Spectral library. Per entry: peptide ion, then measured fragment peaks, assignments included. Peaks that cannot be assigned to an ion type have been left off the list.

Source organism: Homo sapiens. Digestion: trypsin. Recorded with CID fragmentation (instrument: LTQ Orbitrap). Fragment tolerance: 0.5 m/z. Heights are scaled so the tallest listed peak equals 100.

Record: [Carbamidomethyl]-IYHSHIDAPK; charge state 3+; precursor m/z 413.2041
143.1[15] <a1>
244.3[6] <y2>
306.3[21] <a2>
315.4[21] <y3>
334.1[24] <b2>
340.8[11] <y6^2>
348.4[9] <b5^2>
384.2[21] <y7^2>
430.3[14] <y4>
443.8[28] <y8-H2O^2>
452.9[74] <y8^2>
462.4[20] <b7^2>
497.9[13] <b8^2>
525.4[20] <y9-H2O^2 or y5-H2O>
534.4[100] <y9^2>
540.5[20] <b4-H2O>
543.3[11] <y5>
680.5[6] <y6>
695.5[7] <b5>
767.5[7] <y7>
Match confidence: 85%

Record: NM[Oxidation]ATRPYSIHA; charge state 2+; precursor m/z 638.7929
227.2[20] <y2>
262.2[6] <b2>
562.4[43] <a5>
585.5[16] <b10-H2O^2>
590.4[14] <y5 or b5>
594.4[74] <b10^2>
687.5[19] <y6>
850.5[9] <b7>
937.6[9] <b8>
944.7[6] <y8>
1015.7[10] <y9>
1032.7[9] <b9-H2O>
1033.7[13] <b9-NH3>
1050.6[100] <b9>
1051.7[24] <b9 13C>
Match confidence: 99%